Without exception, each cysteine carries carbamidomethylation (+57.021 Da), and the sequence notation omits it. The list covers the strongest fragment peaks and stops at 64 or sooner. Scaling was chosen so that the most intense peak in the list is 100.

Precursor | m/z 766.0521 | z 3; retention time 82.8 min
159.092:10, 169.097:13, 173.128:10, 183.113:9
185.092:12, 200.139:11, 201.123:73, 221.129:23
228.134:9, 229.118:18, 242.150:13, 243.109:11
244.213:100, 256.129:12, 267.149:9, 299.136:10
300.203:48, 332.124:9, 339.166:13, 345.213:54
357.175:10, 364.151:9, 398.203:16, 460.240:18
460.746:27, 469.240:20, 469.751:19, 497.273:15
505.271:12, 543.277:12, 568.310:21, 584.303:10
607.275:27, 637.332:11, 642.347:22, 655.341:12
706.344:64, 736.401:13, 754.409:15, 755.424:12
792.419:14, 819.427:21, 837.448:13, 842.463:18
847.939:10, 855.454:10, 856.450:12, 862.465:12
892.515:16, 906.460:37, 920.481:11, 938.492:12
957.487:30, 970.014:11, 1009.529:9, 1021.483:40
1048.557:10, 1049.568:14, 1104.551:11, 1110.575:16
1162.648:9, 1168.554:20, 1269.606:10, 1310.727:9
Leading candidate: APSNVVSVTTATFDSIVM(ox)DPTK
Confidence: near certain, 99%
Also possible: n/a
Intensity explained: 61% | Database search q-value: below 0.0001 | Species: Entamoeba histolytica | Observed mass: 2295.134 Da
Peak labels:
b2: 169.10
int VT-CO: 173.13
int VT-H2O: 183.11
int PS: 185.09
int VT: 201.12
a3: 228.13
b3: 256.13
int PSN: 299.14
y3: 345.21
int TFD: 364.15
int PSNV: 398.20
y4: 460.24
b5: 469.24
int PSNVV: 497.27
y5-CH4SO: 543.28
b6: 568.31
int PSNVVS: 584.30
y5: 607.28
b7-H2O: 637.33
y6-CH4SO: 642.35
b7: 655.34
y6: 706.34
b8-H2O: 736.40
b8: 754.41
y7: 819.43
b9-H2O: 837.45
y8-CH4SO: 842.46
b9: 855.45
y8: 906.46
b10-H2O: 938.49
y9-CH4SO: 957.49
b11-H2O: 1009.53
y9: 1021.48
y21-NH3²⁺: 1104.55
b12-H2O: 1110.58
y10: 1168.55
y11: 1269.61

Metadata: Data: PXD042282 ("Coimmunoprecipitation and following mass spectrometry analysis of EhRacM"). The sample analysed here came from Entamoeba histolytica HM-1:IMSS. Sample conditions: strain: HM-1:IMSS; material: trophozoites; genotype: empty vector (pEhEx-HA mock); treatment: DSP crosslinking; medium: BIS medium; extract: anti-HA co-immunoprecipitation eluate. Digestion was done with trypsin. The spectra were recorded on Orbitrap Fusion Lumos.